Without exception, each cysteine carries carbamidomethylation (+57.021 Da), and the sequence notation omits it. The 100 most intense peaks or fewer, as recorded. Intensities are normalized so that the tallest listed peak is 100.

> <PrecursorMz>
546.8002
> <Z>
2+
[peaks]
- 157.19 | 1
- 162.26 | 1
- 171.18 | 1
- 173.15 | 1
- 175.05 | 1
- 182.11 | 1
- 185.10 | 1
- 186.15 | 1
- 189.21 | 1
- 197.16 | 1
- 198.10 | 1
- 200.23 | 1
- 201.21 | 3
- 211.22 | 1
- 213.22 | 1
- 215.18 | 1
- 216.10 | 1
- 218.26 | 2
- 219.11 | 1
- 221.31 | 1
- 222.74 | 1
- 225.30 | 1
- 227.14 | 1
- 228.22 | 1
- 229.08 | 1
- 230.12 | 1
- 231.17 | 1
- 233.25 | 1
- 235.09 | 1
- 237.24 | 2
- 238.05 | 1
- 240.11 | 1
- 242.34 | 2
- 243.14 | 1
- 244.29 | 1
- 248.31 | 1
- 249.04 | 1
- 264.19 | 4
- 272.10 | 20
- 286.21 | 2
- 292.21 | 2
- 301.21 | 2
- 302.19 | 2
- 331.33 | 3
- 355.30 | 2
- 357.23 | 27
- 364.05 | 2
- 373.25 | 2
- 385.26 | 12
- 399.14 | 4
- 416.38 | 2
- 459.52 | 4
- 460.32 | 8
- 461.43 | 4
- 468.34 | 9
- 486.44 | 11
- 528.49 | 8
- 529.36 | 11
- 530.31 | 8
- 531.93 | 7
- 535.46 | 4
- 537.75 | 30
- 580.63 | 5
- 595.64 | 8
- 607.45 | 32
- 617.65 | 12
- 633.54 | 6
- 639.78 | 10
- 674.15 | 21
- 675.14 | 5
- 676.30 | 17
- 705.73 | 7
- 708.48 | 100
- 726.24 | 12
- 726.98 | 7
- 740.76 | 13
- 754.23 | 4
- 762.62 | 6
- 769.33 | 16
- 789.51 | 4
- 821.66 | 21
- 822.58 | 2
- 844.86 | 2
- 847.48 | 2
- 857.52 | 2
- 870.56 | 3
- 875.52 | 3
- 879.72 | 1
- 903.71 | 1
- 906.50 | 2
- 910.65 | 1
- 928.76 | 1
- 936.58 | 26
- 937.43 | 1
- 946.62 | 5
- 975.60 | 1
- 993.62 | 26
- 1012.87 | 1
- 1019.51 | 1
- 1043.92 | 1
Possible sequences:
1. VGDITFEIAK | 99%
Monoisotopic mass: 1091.5863 Da
Precursor error: -0.4 ppm
Bonds covered: 9 of 9
Protein match: L-threonine dehydratase biosynthetic IlvA (ilvA, Q99SJ1)
Protein positions: 249-258
Protein's organism: Staphylococcus aureus
Assignments: 331.33 = y3, 460.32 = y4, 607.45 = y5, 708.48 = y6, 821.66 = y7, 936.58 = y8, 993.62 = y9, 272.10 = b3, 385.26 = b4, 486.44 = b5, 633.54 = b6, 875.52 = b8, 946.62 = b9, 201.21 = y2-NH3, 468.34 = b5-H2O, 357.23 = a4, 537.75 = parent-H2O++, 822.58 = y7 isotope, 937.43 = y8 isotope

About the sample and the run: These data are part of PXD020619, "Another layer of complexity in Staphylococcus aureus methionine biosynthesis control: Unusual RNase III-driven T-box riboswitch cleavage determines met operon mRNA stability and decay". Organism of origin: Staphylococcus aureus subsp. aureus str. Newman. The sample: strain: Newman; material: cells; medium: chemically defined medium without methionine; treatment: methionine addition after methionine deprivation; dose: 10 mM methionine. The proteins had been digested by trypsin. Fragment m/z values are accurate only to about 0.5.